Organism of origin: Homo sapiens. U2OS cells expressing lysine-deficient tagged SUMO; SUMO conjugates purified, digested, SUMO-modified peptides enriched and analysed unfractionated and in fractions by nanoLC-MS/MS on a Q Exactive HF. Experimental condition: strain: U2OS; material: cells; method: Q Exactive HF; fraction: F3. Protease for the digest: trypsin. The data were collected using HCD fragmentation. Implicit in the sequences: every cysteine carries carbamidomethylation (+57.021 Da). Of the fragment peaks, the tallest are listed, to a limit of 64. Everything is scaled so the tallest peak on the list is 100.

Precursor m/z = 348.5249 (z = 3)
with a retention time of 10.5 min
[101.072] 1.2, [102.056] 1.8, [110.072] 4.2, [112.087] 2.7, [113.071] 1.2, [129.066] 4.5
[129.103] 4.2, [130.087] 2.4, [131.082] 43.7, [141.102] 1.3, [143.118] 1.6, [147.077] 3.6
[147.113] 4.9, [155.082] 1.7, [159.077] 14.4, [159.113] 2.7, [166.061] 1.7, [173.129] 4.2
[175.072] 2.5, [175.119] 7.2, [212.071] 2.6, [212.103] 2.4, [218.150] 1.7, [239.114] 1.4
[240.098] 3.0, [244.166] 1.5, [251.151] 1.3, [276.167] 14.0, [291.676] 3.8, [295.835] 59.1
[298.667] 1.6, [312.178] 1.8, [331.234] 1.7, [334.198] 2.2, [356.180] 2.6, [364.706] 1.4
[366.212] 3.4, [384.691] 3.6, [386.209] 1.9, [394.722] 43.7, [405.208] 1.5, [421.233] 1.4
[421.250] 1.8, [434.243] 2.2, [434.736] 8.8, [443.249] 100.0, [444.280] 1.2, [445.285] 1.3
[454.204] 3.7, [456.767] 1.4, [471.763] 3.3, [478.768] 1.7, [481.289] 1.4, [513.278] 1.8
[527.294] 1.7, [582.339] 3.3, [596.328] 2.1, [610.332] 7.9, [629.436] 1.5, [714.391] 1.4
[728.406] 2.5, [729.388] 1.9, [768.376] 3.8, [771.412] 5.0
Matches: {"SAPGGIRETR": 0.99}
Taxon: Homo sapiens
Precursor neutral mass: 1042.553 Da
Order taken from the database: G5-R7
Peak annotations:
- 443.25: y8(2+)
- 295.84: y8(3+)
- 131.08: a2
- 394.72: y7(2+)
- 159.08: b2
- 276.17: y2
- 434.74: y8-NH3(2+)
- 610.33: int(PGGIRE)
- 175.12: y1
- 771.41: y7-NH3
- 366.21: y6(2+)
- 112.09: immonium R-NH3
- 212.10: int(PGG)
- 434.24: y8-H2O(2+)
- 386.21: y7-NH3(2+)
- 102.06: immonium E
- 478.77: y9(2+)
- 155.08: int(PG)
- 405.21: y3
- 714.39: y6-NH3
- 481.29: int(PGGIR)